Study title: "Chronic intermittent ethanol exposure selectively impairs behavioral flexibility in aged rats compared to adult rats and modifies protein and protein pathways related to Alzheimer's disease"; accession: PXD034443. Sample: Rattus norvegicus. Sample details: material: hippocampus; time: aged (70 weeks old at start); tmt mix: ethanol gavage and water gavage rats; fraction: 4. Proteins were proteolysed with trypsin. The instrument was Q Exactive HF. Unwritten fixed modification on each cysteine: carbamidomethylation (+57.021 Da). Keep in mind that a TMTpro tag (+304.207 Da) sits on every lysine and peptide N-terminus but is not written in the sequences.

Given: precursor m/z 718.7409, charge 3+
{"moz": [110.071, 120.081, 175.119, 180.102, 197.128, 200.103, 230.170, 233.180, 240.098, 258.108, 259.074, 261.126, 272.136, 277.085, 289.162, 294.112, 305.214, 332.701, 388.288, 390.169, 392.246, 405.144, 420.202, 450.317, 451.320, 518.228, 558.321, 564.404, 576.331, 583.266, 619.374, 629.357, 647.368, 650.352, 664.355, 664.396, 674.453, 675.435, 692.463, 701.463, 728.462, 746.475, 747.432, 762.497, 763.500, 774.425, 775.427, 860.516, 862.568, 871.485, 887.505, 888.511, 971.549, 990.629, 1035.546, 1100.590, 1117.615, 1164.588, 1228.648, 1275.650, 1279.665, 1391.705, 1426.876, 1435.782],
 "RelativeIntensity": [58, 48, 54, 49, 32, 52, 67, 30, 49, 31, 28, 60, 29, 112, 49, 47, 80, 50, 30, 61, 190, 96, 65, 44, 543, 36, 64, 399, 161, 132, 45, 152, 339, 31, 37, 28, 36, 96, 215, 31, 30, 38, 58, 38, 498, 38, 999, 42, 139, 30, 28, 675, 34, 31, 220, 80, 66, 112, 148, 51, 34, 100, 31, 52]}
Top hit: SPSAQLM[+15.9949]EQVAQLK
Est. probability: 99%
Molecular formula: C81[13C]14H162N20[15N]4O29S; Matched intensity: 83%; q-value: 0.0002; Measured neutral mass: 2153.201 Da; Stretches of unproven order: P2-S3
Labelled peaks:
  775.43 b5
  888.51 b6
  451.32 y1
  763.50 y4
  564.40 y2
  647.37 b4
  1035.55 b7
  692.46 y3
  392.25 b1
  576.33 b3
  629.36 b4-H2O
  1228.65 b9-CH4SO
  862.57 y5
  1164.59 b8
  277.09 int(M[+15.9949]E)
  1391.71 b10
  405.14 int(M[+15.9949]EQ)
  675.44 y3-NH3
  305.21 intact tag
  1100.59 b8-CH4SO
  558.32 b3-H2O
  390.17 int(LM[+15.9949]E)
  261.13 int(LM[+15.9949])
  747.43 a5
  200.10 int(AQ)
  240.10 int(EQ-H2O)
  619.37 a4
  860.52 a6
  746.48 y4-NH3
  518.23 int(QLM[+15.9949]E)
  674.45 y3-H2O
  971.55 b7-CH4SO
  990.63 y6
  258.11 int(EQ)
  871.49 b6-NH3
  259.07 int(M[+15.9949]E-H2O)